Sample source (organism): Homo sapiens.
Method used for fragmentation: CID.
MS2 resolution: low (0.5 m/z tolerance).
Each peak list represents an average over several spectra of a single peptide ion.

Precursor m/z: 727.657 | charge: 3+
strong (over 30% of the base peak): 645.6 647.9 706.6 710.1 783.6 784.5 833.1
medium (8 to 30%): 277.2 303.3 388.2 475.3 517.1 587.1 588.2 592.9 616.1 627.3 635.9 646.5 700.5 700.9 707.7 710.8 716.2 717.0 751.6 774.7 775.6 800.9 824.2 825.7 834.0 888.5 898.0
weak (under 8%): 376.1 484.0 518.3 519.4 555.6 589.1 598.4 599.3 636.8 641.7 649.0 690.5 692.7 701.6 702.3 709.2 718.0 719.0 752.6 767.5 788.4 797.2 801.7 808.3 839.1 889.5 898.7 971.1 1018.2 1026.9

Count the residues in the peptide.
19 amino acid residues.

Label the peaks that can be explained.
y2 303.3; b3 388.2; y4 475.3; y9^2 484.0; b4 517.1; y10^2 519.4; y5 or y11^2 588.2; b5 616.1; y6-18 627.3; y12^2 or y6 645.6; y17^3 647.9; y13-18^2 700.9; y13^2 710.1; y14^2 783.6; y7 808.3; y15^2 833.1; y16-18^2 888.5; y17^2 971.1; b18^2 1018.2

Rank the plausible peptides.
Q(pyro)EFEVM(ox)EDHAGTYGLGDRK
ID confidence: confident

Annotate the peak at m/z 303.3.
m/z 303.3: y2, the last 2 residues (RK), charge 1+.

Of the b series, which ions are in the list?
b3, b4, b5 and b18.